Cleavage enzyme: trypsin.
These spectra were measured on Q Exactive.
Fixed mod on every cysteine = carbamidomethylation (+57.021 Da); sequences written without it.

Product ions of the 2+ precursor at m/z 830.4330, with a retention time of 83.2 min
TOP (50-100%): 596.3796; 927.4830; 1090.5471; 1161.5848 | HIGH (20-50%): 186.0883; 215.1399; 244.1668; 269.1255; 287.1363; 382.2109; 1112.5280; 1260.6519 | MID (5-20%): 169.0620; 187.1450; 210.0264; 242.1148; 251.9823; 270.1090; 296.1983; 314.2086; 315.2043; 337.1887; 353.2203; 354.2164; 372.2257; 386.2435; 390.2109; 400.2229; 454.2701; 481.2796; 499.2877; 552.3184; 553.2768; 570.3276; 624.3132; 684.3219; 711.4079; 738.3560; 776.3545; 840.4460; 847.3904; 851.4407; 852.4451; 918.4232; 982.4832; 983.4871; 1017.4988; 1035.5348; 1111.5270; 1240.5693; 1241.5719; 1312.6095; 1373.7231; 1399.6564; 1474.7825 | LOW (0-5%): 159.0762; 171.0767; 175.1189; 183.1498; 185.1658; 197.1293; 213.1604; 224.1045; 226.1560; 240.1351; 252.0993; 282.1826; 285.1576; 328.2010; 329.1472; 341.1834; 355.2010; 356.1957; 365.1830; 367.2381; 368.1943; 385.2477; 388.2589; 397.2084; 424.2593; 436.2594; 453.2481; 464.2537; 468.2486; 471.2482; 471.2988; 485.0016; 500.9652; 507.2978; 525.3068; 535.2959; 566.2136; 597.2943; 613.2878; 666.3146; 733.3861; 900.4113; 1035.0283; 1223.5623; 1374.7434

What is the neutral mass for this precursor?
Using (m/z − 1.00728) × 2, the mass is 1658.851 Da.

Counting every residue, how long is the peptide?
16 residues.

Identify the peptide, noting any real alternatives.
GQTLVAYSEDPIAAPK [99%]

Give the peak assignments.
y(11) (1161.5848), y(6) (596.3796), y(10) (1090.5471), y(9) (927.4830), b(3)-H2O (269.1255), b(3) (287.1363), y(12) (1260.6519), b(4)-H2O (382.2109), y(2) (244.1668), b(2) (186.0883), int. TL (215.1399), y(3) (315.2043), y(4) (386.2435), b(4) (400.2229), int. TLV (314.2086), b(5)-H2O (481.2796), int. PIAA (353.2203), y(8) (840.4460), b(2)-NH3 (169.0620), int. TL-CO (187.1450), b(5) (499.2877), y(7) (711.4079), y(14) (1474.7825), b(3)-NH3 (270.1090), b(6)-H2O (552.3184), a(4) (372.2257), b(6) (570.3276), int. TLV-H2O (296.1983), int. AAP (240.1351), y(2)-H2O (226.1560), int. TLVA (385.2477), int. PIA (282.1826), int. LV (213.1604), int. LV-CO (185.1658), int. DPIA (397.2084), int. TL-H2O (197.1293), b(7) (733.3861)

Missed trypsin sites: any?
None were missed.

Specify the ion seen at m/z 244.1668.
The ion y(2) accounts for m/z 244.1668: the last 2 residues (PK), charge 1+.

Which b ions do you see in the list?
b2, b3, b4, b5, b6 and b7.